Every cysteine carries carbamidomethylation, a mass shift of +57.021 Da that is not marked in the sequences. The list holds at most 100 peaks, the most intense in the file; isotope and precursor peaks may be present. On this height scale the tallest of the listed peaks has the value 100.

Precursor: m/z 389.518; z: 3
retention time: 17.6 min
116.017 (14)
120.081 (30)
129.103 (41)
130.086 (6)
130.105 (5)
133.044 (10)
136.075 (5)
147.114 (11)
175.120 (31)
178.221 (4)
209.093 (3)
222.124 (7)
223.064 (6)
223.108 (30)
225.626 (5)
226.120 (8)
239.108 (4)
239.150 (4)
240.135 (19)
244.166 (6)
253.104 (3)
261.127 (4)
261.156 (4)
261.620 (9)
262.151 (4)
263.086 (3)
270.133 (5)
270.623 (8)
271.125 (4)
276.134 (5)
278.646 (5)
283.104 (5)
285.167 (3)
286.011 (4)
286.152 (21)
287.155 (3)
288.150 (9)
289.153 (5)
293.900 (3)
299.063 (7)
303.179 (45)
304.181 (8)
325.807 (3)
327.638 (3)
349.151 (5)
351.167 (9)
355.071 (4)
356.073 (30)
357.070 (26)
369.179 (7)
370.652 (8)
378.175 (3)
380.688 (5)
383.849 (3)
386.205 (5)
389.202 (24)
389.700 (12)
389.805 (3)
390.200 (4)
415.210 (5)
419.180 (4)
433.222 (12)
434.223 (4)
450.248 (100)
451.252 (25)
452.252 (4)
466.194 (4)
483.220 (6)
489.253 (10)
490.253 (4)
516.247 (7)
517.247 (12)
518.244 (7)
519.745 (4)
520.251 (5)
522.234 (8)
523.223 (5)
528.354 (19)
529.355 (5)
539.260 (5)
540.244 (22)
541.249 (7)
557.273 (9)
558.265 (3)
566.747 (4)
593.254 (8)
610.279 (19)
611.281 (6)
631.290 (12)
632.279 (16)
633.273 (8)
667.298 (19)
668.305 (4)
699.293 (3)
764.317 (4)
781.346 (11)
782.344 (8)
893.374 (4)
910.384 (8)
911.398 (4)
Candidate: QKENGCFQR (high)
Molecular formula: C47H75N17O16S | Theoretical neutral mass: 1165.5298 Da | Cleavages seen: 8 of 8 | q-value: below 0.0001 | Observed mass: 1165.532 Da
Marked peaks:
* 450.25 = y3+
* 303.18 = y2+
* 175.12 = y1+
* 120.08 = imm. F
* 451.25 = y3+ isotope
* 540.24 = b5-NH3+
* 286.15 = y2-NH3+
* 240.14 = b2-NH3+
* 667.30 = y5+
* 610.28 = y4+
* 433.22 = y3-NH3+
* 781.35 = y6+
* 133.04 = imm. C(cam)
* 557.27 = b5+
* 270.62 = b5-NH3++
* 304.18 = y2+ isotope
* 910.38 = y7+
* 782.34 = y6+ isotope
* 593.25 = y4-NH3+
* 369.18 = b3-NH3+
* 541.25 = b5-NH3+ isotope
* 483.22 = b4-NH3+
* 611.28 = y4+ isotope
* 225.63 = y3++
* 276.13 = FQ internal
* 386.21 = b3+
* 270.13 = b5-H2O++
* 539.26 = b5-H2O+
* 520.25 = y8++ isotope
* 519.75 = y8++
* 668.31 = y5+ isotope
* 239.15 = b2-H2O+
* 764.32 = y6-NH3+
* 452.25 = y3+ 2nd isotope
* 271.13 = b5-NH3++ isotope
* 434.22 = y3-NH3+ isotope
* 287.16 = y2-NH3+ isotope
* 699.29 = b6-H2O+
* 285.17 = y2-H2O+

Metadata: Digested with trypsin. Mass spectrometer Orbitrap Fusion Lumos, fragmentation HCD.